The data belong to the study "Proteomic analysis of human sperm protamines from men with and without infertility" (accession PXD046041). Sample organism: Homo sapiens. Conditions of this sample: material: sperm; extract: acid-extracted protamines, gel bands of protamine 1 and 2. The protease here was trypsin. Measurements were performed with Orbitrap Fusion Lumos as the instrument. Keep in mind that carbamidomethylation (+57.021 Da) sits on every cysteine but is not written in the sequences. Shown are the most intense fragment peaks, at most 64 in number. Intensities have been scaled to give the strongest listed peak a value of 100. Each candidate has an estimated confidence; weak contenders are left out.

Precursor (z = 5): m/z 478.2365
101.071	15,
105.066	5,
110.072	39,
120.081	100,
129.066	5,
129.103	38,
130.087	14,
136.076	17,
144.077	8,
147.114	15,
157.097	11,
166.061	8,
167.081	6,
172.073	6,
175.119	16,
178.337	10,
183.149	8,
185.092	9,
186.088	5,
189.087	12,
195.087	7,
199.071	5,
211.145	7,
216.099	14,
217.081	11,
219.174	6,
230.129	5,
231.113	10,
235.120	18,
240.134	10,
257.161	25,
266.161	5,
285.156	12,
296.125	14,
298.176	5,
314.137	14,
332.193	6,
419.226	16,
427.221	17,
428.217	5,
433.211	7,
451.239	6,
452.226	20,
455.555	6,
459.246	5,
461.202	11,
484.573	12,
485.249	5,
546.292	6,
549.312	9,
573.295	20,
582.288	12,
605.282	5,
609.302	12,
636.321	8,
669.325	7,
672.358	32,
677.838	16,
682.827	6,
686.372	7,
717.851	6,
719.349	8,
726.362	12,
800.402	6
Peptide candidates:
#1 LPSEFSQFPHGQKGQHYSGQK, probability 0.99
Modified residues: none
Formula: C107H155N31O32
Precursor mass error: +0.3 ppm
Cleavages seen: 11 of 20
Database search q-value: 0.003
Fragment annotation:
y1+: 147.11
y3+: 332.19
y4+: 419.23
y5+: 582.29
y6+: 719.35
y11++: 609.30
y12++: 677.84
y12+++: 452.23
y13++: 726.36
y13+++: 484.57
b2+: 211.15
b3+: 298.18
b4+: 427.22
y1-H2O+: 129.10
y1-NH3+: 130.09
y2-H2O+: 257.16
y13-NH3++: 717.85
b12-H2O++: 669.33
a2+: 183.15
internal PS-CO: 157.10
internal PS-H2O: 167.08
internal PS: 185.09
internal GQ: 186.09
internal SE-CO: 189.09
internal HG: 195.09
internal SE-H2O: 199.07
internal SQ: 216.10
internal SE: 217.08
internal PH: 235.12
internal PSE-H2O: 296.13
internal PSE: 314.14
internal HGQK: 451.24
internal PSEF: 461.20
imm(Q): 101.07
imm(H): 110.07
imm(F): 120.08
imm(Y): 136.08